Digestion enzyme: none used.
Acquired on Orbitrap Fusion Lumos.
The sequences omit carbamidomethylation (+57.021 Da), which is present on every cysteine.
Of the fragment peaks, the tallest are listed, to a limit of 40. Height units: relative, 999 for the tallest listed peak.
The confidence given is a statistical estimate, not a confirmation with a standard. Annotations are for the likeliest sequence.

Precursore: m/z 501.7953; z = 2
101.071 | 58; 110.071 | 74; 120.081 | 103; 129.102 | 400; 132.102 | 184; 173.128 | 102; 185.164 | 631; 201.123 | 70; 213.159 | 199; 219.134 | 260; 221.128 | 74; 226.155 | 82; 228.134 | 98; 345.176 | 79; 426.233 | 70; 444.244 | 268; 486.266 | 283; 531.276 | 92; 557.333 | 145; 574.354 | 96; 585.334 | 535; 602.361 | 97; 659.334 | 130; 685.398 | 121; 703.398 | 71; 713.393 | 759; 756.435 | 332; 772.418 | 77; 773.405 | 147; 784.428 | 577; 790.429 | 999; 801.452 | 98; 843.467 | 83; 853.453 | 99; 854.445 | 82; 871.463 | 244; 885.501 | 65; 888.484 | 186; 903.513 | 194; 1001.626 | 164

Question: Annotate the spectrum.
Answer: 101.07 (imm Q), 132.10 (y1), 185.16 (a2), 213.16 (b2), 345.18 (internal SEK), 444.24 (internal SEKV), 557.33 (b5), 574.35 (y5), 703.40 (y6), 772.42 (y7-H2O), 773.41 (y7-NH3), 790.43 (y7), 885.50 (y8-H2O), 903.51 (y8)

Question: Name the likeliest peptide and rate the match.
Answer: VLSEKVSQL - fairly high or VLSEKVQSL - very low
The peaks leave doubt about the order of one residue pair.

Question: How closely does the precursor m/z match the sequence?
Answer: Referenced to the computed m/z of 501.7951, the error is +0.3 ppm.

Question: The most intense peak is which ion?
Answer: m/z 790.429 corresponds to y7, i.e. the last 7 residues (SEKVSQL), charge 1+.

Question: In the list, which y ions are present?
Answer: y1, y5, y6, y7 and y8.

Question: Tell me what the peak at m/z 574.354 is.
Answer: Ion y5 is the peak at m/z 574.354: the last 5 residues (KVSQL), charge 1+.